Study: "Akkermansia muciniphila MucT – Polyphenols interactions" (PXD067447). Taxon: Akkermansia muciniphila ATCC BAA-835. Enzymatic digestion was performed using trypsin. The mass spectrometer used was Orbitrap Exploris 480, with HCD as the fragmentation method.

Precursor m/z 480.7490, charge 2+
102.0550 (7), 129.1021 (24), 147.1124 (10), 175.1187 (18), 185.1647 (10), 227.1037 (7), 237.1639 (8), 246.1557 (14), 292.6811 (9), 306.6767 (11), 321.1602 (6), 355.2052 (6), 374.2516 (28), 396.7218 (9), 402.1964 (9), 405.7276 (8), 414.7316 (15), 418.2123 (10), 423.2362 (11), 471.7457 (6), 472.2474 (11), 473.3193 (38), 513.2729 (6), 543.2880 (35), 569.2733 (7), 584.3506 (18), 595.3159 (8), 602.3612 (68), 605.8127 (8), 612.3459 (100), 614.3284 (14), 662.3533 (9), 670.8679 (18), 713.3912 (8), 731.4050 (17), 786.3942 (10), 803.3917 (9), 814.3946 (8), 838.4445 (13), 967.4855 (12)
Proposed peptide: DRLSAPC(pam)K
Confidence in the match: possible, 45%
Could also be: DRISAPC(pam)K [possible, 45%]
Mass alone cannot separate the I and L versions.
Observed mass: 959.483 Da
What each peak is (top candidate):
129.1021: y1-H2O
147.1124: y1
321.1602: y2
418.2123: y3
423.2362: y7²⁺
471.7457: precursor-H2O²⁺
472.2474: b4
543.2880: b5
786.3942: a7
814.3946: b7